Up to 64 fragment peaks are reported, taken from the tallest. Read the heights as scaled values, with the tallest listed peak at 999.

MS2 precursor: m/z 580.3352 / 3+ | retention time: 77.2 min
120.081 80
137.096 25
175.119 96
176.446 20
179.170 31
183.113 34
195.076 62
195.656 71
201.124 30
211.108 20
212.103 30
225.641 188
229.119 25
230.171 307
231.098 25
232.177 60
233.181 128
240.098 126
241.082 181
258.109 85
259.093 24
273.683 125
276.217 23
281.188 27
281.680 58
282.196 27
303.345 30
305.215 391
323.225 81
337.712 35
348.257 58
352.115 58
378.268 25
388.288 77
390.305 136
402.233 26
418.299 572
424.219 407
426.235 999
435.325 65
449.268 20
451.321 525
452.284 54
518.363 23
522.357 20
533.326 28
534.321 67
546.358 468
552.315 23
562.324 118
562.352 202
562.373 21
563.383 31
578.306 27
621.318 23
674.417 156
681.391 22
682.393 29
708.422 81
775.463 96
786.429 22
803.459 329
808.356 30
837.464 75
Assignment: [+304.2071]-IQQEVEEQK[+304.2071]
Estimated probability: 0.99
Competing matches: none
Mods: a TMTpro tag on the N-terminus and a TMTpro tag on K9; Residues whose order the peaks leave open: E7-Q8
Identified fragments: y2-NH3^2 = 281.68, intact tag = 305.22, a1 = 390.31, b1 = 418.30, y1 = 451.32, a2 = 518.36, b2 = 546.36, y2-NH3 = 562.35, b3 = 674.42, y3 = 708.42, a4 = 775.46, b4-NH3 = 786.43, b4 = 803.46, y4 = 837.46

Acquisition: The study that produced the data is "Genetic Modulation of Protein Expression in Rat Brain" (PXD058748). Species sampled: Rattus norvegicus. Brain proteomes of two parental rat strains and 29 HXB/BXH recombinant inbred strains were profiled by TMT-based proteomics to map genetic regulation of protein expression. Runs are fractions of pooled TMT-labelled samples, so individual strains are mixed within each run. Experimental condition: material: whole brain. Proteins were subjected to digestion with trypsin. Measured on Orbitrap Fusion (HCD).